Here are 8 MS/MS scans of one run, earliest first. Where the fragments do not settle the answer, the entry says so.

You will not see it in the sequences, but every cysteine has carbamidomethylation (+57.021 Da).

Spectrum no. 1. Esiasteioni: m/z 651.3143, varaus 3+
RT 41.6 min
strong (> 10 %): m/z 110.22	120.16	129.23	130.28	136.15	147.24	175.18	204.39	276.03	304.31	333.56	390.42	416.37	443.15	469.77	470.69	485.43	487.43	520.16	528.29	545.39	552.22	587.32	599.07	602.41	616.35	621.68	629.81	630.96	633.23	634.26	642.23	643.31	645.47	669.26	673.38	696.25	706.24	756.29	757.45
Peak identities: no assignments
Hits: unidentified

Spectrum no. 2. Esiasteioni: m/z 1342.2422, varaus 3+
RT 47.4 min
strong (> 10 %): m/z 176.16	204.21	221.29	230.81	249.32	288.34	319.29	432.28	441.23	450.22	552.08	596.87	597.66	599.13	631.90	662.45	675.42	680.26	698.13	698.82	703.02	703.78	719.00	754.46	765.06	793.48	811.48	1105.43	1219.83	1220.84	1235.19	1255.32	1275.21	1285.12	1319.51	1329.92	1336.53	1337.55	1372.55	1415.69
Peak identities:
204.21 → y2
319.29 → y3
631.90 → y11^2
754.46 → y14^2
1105.43 → y22^2
1220.84 → y24^2
1285.12 → y25^2
1415.69 → y28^2
249.32 → b2
811.48 → b7
288.34 → b3-H2O
1329.92 → b26-H2O^2
221.29 → a2
675.42 → y12^2 or y20^3
793.48 → b7-H2O or b14^2
1336.53 → precursor-H2O^3
Hits:
- FTGYQTIQQQSSSETEGEGGN(+0.98)TADASSEEEGDRVEDGK (toss-up, 45%)
- FTGYQTIQQQSSSETEGEGGNTADASSEEEGDRVEDGK isolated at M+1 (long shot, 20%)

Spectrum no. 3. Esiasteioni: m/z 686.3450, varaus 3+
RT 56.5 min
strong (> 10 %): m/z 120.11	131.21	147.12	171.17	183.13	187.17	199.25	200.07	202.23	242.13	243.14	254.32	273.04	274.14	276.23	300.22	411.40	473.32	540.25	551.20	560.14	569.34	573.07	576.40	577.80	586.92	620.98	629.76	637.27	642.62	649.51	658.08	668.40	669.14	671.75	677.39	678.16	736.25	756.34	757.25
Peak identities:
540.25 → y4
756.34 → y6
671.75 → y12^2
736.25 → y13^2
274.14 → b2
473.32 → b4
Hits:
- LCAQLEGLQSTVTDHVER isolated at M+1 (long shot, 25%)

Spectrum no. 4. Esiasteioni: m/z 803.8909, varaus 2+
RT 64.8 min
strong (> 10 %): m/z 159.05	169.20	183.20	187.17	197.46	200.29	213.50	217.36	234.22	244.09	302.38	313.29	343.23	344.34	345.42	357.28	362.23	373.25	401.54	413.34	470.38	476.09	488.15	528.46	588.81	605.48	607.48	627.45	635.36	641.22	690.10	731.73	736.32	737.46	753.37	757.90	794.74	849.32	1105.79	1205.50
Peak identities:
234.22 → y2
362.23 → y3
635.36 → y5
736.32 → y6
849.32 → y7
1205.50 → y10
187.17 → b2
302.38 → b3
344.34 → y3-H2O
169.20 → b2-H2O
627.45 → b6-NH3
159.05 → a2
373.25 → a4
488.15 → a5
794.74 → precursor-H2O^2
Hits:
- GEDVDQLITCIQSK isolated at M+1 (toss-up, 55%)

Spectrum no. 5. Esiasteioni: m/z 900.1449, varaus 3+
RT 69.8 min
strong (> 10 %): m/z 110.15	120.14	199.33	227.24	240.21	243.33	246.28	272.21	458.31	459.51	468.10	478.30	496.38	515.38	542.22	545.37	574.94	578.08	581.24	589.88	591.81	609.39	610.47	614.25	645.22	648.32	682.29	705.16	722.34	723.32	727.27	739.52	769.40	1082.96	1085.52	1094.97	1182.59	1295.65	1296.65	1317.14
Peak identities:
458.31 → y3
515.38 → y4
614.25 → y5
589.88 → y10^2
496.38 → b5
609.39 → b6
722.34 → b7
478.30 → b5-H2O
272.21 → y2 or b3
110.15 → immonium H
459.51 → y3 iso1
610.47 → b6 iso1
723.32 → b7 iso1
Hits:
- DGVSHLIQSGGLGGLQHNTVLVGWPR isolated at M+1 (likely, 65%)
- DGVSHLIQSGGLGGLQ(+0.98)HNTVLVGWPR (long shot, 15%)
- DGVSHLIQSGGLGGLQHN(+0.98)TVLVGWPR (long shot, 5%)

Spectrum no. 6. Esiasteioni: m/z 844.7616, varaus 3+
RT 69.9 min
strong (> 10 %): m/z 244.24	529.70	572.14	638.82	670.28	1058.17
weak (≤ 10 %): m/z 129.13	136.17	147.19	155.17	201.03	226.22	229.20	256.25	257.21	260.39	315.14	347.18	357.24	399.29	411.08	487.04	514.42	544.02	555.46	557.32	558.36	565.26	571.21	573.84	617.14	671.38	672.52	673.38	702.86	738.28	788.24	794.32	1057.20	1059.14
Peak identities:
147.19 → y1
244.24 → y2
315.14 → y3
572.14 → y6
1058.17 → y12
529.70 → y12^2
565.26 → y13^2
347.18 → b3
557.32 → b5
670.28 → b6
129.13 → y1-H2O
136.17 → immonium Y
1059.14 → y12 iso1
Hits:
- VCSPIISGLYQGAGAPGAGGFGAQ(+0.98)APK (long shot, 30%)
- VCSPIISGLYQGAGAPGAGGFGAQAPK isolated at M+1 (long shot, 30%)
- VCSPIISGLYQ(+0.98)GAGAPGAGGFGAQAPK (long shot, 10%)

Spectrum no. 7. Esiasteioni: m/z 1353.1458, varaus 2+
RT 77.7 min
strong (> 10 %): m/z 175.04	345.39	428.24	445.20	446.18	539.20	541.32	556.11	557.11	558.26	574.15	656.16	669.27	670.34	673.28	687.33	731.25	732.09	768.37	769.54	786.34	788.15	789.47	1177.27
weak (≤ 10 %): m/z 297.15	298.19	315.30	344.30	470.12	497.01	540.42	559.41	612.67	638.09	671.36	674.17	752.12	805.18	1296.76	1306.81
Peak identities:
175.04 → y1
731.25 → y6
788.15 → y7
1296.76 → y23^2
558.26 → b6
687.33 → b7
786.34 → b8
470.12 → b5-NH3
541.32 → b6-NH3
669.27 → b7-H2O
768.37 → b8-H2O
Hits:
- ITGTNAEVMPAQWEFQ(+0.98)IGPCEGIR (likely, 65%)
- ITGTNAEVMPAQWEFQIGPCEGIR isolated at M+1 (long shot, 15%)

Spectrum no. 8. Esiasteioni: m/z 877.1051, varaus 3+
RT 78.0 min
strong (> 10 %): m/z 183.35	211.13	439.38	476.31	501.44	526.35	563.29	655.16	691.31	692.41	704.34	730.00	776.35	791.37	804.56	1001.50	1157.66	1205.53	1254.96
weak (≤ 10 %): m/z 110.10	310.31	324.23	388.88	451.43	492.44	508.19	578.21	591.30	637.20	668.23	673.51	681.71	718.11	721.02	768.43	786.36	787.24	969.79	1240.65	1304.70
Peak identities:
563.29 → y4
691.31 → y5
1001.50 → y8
501.44 → y8^2
668.23 → y10^2
718.11 → y11^2
591.30 → b7
721.02 → b14^2
Hits:
- GSTAGGCRNYPATFWVNPQFKIR isolated at M+2 (long shot, 35%)

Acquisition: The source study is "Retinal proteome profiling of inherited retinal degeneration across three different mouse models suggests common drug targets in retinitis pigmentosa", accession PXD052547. The sample was prepared from Mus musculus. Conditions of this sample: material: retina; genotype: RhoP23H/WT heterozygous; health: retinitis pigmentosa model (autosomal dominant). Protein digestion was performed with trypsin. Fragment spectra were generated by HCD and measured on Orbitrap Fusion Lumos. Fragments were measured at unit resolution, so match them within 0.5 m/z.